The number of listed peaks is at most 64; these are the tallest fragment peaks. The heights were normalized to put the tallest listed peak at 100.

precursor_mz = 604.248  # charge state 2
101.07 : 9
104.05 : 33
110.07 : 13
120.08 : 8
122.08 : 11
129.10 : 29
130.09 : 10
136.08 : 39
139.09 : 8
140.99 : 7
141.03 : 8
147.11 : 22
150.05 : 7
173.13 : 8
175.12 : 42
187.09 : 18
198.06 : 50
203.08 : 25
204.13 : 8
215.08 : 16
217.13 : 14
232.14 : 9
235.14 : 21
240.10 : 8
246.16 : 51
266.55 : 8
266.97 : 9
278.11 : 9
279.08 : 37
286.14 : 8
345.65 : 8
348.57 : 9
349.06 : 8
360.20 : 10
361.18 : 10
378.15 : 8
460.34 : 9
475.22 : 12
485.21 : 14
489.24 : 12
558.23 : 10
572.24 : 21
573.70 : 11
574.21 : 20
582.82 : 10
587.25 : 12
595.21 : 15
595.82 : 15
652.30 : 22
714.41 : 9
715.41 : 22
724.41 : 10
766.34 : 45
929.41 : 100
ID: M[+15.9949]MYNYQDAR
Conf.: about even, 60%
Other possibilities: MM[+15.9949]YNYQDAR [about even, 40%]
Fragment annotation, taking the likeliest candidate:
929.41  y7
246.16  y2
766.34  y6
175.12  y1
136.08  immonium Y
279.08  b2
104.05  immonium M
652.30  y5
215.08  b2-CH4SO
489.24  y4
361.18  y3
101.07  immonium Q
278.11  int. YN
378.15  b3-CH4SO

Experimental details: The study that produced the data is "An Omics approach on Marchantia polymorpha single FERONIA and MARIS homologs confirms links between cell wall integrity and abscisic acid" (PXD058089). The sample originates from Marchantia polymorpha. Experimental condition: run type: fraction series; material: thallus with rhizoids; pooled conditions: Tak-1, Tak-2, Mpfer-1, Mpmri-1; extract: strong cation exchange fractionation; fraction: SCX fraction 6. Proteins were cut into peptides with trypsin. Instrument = Q Exactive Plus; fragmentation = HCD.